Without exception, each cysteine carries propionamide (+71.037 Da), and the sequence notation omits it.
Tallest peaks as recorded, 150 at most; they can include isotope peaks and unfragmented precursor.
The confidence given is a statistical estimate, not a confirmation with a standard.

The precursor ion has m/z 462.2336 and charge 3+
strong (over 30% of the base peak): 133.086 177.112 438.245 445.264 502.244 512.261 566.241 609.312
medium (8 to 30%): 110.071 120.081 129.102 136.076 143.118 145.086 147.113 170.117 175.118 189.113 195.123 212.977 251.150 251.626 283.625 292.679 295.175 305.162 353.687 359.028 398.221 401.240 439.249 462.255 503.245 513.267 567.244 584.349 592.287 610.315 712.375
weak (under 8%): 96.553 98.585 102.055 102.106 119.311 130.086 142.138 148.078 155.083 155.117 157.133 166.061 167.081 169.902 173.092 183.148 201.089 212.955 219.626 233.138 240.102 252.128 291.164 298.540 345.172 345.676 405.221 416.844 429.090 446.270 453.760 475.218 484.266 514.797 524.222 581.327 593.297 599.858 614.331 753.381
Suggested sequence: IHFNPPLPM[Oxidation]M[Oxidation]R (confidence 0.99)
Formula: C62H97N17O15S2; Calculated mass: 1383.6791 Da; Precursor error: -0.1 ppm; Matched intensity: 48%; Backbone bonds with an ion: 7 of 10; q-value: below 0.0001; Observed mass: 1383.679 Da; Stretches of unproven order: I1-H2, P8-M10
Explained peaks: 110.07 [Imm-H]; 120.08 [Imm-F]; 175.12 [y1]; 233.14 [b2-H2O]; 251.15 [b2]; 251.63 [y4-CH4SO++]; 252.13 [y4-CH4SO++ iso1]; 283.63 [y4++]; 305.16 [b5++]; 345.17 [b6-NH3++]; 345.68 [b6-NH3++ iso1]; 353.69 [b6++]; 398.22 [b3]; 484.27 [a4]; 502.24 [y4-CH4SO]; 503.25 [y4-CH4SO iso1]; 512.26 [b4]; 513.27 [b4 iso1]; 566.24 [y4]; 567.24 [y4 iso1]; 592.29 [b5-NH3]; 609.31 [b5]; 610.32 [b5 iso1]; 712.38 [y6-CH4SO]

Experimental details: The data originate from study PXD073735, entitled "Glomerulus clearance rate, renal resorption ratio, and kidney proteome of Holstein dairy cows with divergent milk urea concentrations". Sample origin: Bos taurus. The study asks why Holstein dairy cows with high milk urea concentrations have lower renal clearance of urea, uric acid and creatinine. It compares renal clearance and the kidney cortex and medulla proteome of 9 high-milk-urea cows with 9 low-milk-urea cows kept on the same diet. Conditions of this sample: strain: German Holstein; material: kidney cortex and medulla; medium: total mixed ration, 15% crude protein. Protein cleavage by trypsin. Instrument for these spectra: Q Exactive HF.